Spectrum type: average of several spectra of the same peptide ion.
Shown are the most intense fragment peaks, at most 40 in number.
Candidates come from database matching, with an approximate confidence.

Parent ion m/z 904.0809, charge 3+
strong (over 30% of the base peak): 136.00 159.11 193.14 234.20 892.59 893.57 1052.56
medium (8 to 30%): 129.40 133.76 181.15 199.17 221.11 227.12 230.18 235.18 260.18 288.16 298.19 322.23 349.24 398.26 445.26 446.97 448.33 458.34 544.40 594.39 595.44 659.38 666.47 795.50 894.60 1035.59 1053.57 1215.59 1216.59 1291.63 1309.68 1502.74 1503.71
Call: GYTQFTPHYITWYC(cam)PEAFVDSK
Estimated confidence: very high, 99%
Elemental formula: C128H172N28O36S
Theoretical neutral mass: 2709.2210 Da
Share of listed intensity explained: 76%
Cleavages seen: 13 of 21
Fragment annotation:
imm(Y): 136.00
imm(W): 159.11
a2: 193.14
b2: 221.11
y2: 234.20
y5^2: 298.19
b3: 322.23
y3: 349.24
y7^2 or b7^2: 398.26
y8^2: 446.97
y4: 448.33
y5: 595.44
y6: 666.47
y7: 795.50
y8: 892.59
y8 isotope: 893.57
y9-NH3: 1035.59
y9: 1052.56
y9 isotope: 1053.57
y10: 1215.59
y10 isotope: 1216.59
b11-H2O: 1291.63
b11: 1309.68
y12: 1502.74
y12 isotope: 1503.71

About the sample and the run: The sample material stems from Zea mays. Spectra were acquired by HCD fragmentation. Expect fragment mass errors of up to 0.5 m/z.